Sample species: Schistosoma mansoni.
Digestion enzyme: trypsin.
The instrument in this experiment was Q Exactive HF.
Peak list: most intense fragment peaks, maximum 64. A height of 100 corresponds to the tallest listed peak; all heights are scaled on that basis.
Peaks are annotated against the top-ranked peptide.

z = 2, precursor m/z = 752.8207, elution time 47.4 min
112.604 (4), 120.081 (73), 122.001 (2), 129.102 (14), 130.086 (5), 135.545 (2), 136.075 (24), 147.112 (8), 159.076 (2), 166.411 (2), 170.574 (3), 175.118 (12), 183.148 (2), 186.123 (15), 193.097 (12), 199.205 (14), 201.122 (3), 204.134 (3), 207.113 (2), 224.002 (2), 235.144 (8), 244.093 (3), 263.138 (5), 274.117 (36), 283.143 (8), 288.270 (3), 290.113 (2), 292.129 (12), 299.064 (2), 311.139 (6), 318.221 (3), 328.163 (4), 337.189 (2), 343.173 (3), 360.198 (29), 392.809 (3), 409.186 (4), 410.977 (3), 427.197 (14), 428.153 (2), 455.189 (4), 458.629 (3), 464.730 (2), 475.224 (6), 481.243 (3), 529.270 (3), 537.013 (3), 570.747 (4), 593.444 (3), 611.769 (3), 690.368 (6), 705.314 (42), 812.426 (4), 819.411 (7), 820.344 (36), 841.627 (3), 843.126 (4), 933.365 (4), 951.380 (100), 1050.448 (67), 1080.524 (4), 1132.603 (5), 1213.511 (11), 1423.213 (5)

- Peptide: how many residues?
  Residues: 13.

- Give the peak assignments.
  175.118 -> y1; 360.198 -> y3; 475.224 -> y4; 705.314 -> y6; 820.344 -> y7; 951.380 -> y8; 1050.448 -> y9; 1213.511 -> y10; 292.129 -> b3; 455.189 -> b4; 343.173 -> y3-17; 933.365 -> y8-18; 274.117 -> b3-18; 427.197 -> a4; 235.144 -> int YV-28; 244.093 -> int DQ; 263.138 -> int YV; 283.143 -> int FY-28; 311.139 -> int FY; 120.081 -> F immonium; 136.075 -> Y immonium

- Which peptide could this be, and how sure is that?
  GSFYVMDTEDQGR, 99%

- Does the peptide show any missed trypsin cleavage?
  The peptide contains none.